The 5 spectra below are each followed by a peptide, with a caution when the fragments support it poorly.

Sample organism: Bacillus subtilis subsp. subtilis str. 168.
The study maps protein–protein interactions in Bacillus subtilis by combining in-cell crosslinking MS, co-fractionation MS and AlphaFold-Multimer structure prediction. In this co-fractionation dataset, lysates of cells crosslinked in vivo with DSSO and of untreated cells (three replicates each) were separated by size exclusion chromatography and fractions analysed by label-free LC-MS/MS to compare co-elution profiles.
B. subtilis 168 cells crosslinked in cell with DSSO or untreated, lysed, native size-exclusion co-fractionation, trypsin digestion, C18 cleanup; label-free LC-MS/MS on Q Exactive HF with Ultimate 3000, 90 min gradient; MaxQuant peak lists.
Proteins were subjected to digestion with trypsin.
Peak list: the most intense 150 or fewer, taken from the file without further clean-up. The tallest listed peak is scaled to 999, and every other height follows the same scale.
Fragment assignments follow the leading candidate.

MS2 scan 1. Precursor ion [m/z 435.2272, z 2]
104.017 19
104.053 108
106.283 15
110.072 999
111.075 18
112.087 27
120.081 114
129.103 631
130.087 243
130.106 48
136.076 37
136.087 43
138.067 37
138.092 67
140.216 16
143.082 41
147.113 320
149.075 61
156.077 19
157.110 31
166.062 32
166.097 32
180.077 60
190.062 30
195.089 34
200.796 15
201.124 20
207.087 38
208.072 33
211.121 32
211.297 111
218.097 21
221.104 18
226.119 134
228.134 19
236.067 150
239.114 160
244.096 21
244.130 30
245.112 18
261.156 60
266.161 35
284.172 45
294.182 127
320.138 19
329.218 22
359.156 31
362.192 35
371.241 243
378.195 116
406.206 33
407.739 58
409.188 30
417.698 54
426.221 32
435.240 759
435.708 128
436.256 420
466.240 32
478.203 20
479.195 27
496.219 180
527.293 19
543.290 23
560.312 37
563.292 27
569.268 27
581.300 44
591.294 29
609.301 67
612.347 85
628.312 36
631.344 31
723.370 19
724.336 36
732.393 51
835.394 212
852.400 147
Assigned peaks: 110.072 is H immonium, 111.075 is H immonium 13C, 129.103 is y1-H2O, 130.087 is y1-NH3, 130.106 is y1-H2O 13C, 147.113 is y1, 211.121 is a2, 221.104 is b2-H2O, 239.114 is b2, 244.130 is y2-NH3, 261.156 is y2, 359.156 is internal TE(+14.02)N, 426.221 is precursor-H2O++, 478.203 is b4-H2O, 479.195 is b4-NH3, 496.219 is b4, 591.294 is b5-H2O, 609.301 is b5, 631.344 is y5, 732.393 is y6
Proposed sequence: HTE(+14.02)NLNK
Estimated probability: 0.90
Theoretical neutral mass: 868.4403 Da
Precursor mass error: -0.5 ppm
From protein: Aerobic glycerol-3-phosphate dehydrogenase (glpD, P18158)
Protein's organism: Bacillus subtilis
Neutral mass: 868.440 Da

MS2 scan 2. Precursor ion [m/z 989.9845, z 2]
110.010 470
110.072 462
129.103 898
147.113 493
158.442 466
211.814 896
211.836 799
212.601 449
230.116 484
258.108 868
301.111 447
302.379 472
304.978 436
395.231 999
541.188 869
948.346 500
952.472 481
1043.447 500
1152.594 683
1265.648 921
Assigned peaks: 129.103 is y1-H2O, 147.113 is y1, 230.116 is a2, 258.108 is b2, 395.231 is y3, 541.188 is b5-NH3, 952.472 is y8, 1152.594 is y10, 1265.648 is y11
Proposed sequence: QEGNEGVLTVE(+14.02)VDAETFK
Estimated probability: 0.15
Alternatives: QEGNEGVLTVEVDAE(+14.02)TFK [0.15]; QEGNEGVLTVEVD(+14.02)AETFK [0.10]
The peaks do not settle the modification site.
Neutral mass: 1977.954 Da

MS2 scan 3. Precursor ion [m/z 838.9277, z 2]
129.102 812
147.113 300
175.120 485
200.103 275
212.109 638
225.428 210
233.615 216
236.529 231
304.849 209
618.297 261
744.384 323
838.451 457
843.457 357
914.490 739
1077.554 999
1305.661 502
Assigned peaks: 175.120 is y1, 200.103 is b3, 744.384 is y6, 843.457 is y7, 914.490 is y8, 1077.554 is y9, 1305.661 is y11
Proposed sequence: AAGATDIYAVE(+14.02)LSPER
Estimated probability: 0.20
Alternatives: AAGATDIYAVELSPE(+14.02)R [0.20]
The peaks do not settle the modification site.
Neutral mass: 1675.841 Da

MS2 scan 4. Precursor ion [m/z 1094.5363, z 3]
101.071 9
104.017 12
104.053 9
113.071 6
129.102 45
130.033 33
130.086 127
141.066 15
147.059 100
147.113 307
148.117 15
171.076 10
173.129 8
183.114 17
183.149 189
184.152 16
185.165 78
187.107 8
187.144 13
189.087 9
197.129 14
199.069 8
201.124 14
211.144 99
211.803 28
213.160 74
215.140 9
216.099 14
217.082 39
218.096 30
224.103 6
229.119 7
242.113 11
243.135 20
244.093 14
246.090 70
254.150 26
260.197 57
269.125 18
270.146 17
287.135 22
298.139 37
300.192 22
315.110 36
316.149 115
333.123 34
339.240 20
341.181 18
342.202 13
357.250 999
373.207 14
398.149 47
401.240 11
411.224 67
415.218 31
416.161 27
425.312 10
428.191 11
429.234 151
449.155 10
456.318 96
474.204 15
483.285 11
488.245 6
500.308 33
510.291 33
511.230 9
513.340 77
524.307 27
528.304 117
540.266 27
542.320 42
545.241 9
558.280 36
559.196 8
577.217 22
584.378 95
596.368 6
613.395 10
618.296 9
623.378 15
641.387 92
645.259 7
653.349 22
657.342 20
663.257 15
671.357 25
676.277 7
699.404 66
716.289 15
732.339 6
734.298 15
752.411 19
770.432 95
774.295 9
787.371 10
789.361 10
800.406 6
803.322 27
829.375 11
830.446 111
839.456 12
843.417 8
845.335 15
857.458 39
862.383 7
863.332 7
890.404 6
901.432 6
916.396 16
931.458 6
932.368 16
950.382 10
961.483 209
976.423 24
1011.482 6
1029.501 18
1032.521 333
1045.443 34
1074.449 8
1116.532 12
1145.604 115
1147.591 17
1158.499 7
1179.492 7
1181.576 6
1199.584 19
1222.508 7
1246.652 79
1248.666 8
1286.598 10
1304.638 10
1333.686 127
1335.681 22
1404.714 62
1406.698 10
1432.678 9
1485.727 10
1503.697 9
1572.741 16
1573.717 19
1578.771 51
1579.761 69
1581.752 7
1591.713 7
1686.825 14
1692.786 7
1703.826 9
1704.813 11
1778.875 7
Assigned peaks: 101.071 is Q immonium, 104.053 is M immonium, 129.102 is y1-H2O, 130.086 is y1-NH3, 147.113 is y1, 148.117 is y1 13C, 171.076 is internal ST-H2O, 173.129 is internal SI-CO, 183.114 is internal SI-H2O, 183.149 is internal PI-CO, 184.152 is internal PI-CO 13C, 185.165 is a2, 187.107 is internal VS, 187.144 is internal TL-CO, 189.087 is internal ST, 197.129 is internal VP, 201.124 is internal SI, 211.144 is internal PI, 213.160 is b2, 215.140 is internal TL, 216.099 is internal SQ, 217.082 is internal SE, 218.096 is internal C[+71.0371]A-CO, 229.119 is internal EV, 243.135 is internal LE, 244.093 is internal DAG, 246.090 is internal C[+71.0371]A, 254.150 is internal GVP, 260.197 is y2, 269.125 is internal SQA-H2O, 287.135 is internal SQA, 298.139 is internal VSE-H2O, 300.192 is b3, 315.110 is internal C[+71.0371]AS-H2O, 316.149 is internal VSE, 333.123 is internal C[+71.0371]AS, 339.240 is y3-H2O, 342.202 is internal EVL, 357.250 is y3, 373.207 is internal ASTL, 401.240 is a4, 411.224 is b4-H2O, 415.218 is internal VSEV, 429.234 is b4, 449.155 is internal AMMD, 456.318 is y4, 500.308 is a5, 510.291 is b5-H2O, 513.340 is y5, 528.304 is b5, 584.378 is y6, 613.395 is a6, 623.378 is b6-H2O, 641.387 is b6, 699.404 is y7, 752.411 is b7-H2O, 770.432 is b7, 830.446 is y8, 839.456 is b8-H2O, 857.458 is b8, 961.483 is y9, 1029.501 is b10, 1032.521 is y10, 1116.532 is b11, 1145.604 is y11, 1199.584 is b12-H2O, 1246.652 is y12, 1333.686 is y13, 1404.714 is y14, 1432.678 is b14, 1572.741 is b16-H2O, 1573.717 is b16-NH3, 1578.771 is y15, 1579.761 is y15 13C, 1703.826 is b17, 1778.875 is y17
Proposed sequence: LVSEVLESN[+0.9840]GSTSQASIC[+71.0371]ASTLAMMDAGVPIK
Estimated probability: 0.85
From protein: Polyribonucleotide nucleotidyltransferase (pnp, P50849)
Protein's organism: Bacillus subtilis
Neutral mass: 3280.587 Da

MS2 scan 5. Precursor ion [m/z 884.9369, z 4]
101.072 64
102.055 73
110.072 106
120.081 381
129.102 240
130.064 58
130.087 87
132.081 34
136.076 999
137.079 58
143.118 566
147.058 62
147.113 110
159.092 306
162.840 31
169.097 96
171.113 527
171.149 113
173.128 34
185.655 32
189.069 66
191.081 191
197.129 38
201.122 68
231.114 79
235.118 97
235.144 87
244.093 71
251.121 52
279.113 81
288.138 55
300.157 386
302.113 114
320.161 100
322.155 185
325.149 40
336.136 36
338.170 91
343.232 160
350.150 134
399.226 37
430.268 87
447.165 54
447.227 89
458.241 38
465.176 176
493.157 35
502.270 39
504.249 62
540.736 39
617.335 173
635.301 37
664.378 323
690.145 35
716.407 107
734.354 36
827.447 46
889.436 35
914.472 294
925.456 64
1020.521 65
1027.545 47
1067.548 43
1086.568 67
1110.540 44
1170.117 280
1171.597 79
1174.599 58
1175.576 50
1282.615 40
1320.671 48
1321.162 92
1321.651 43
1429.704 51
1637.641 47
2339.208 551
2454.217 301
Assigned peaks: 102.055 is E immonium, 110.072 is H immonium, 120.081 is F immonium, 129.102 is y1-H2O, 130.087 is y1-NH3, 136.076 is Y immonium, 137.079 is Y immonium 13C, 143.118 is a2, 147.113 is y1, 159.092 is W immonium, 169.097 is internal PA, 171.113 is b2, 173.128 is internal IS-CO, 189.069 is internal MG, 197.129 is internal PV, 201.122 is internal IS, 235.118 is internal PH, 288.138 is internal MGV, 300.157 is b3, 302.113 is internal WD, 320.161 is internal GVY, 322.155 is internal YW-CO, 336.136 is internal FMG, 343.232 is y3, 350.150 is internal YW, 430.268 is y4, 447.227 is b4, 465.176 is internal YWD, 664.378 is y6, 734.354 is b7, 827.447 is y7, 914.472 is y8, 1020.521 is y18-H2O++, 1027.545 is y9, 1170.117 is y21++, 1320.671 is y23++, 1321.162 is y23++ 13C, 2339.208 is y21, 2454.217 is y22
Proposed sequence: GLEFMGVYWDPALNNVRGE(+14.02)EAFISYPHSPVK
Estimated probability: 0.15
Alternatives: GLEFMGVYWDPALNNVRGEE(+14.02)AFISYPHSPVK [0.15]; GLEFMGVYWDPALNNVR(+14.02)GEEAFISYPHSPVK [0.10]
The peaks do not settle the modification site.
Neutral mass: 3535.718 Da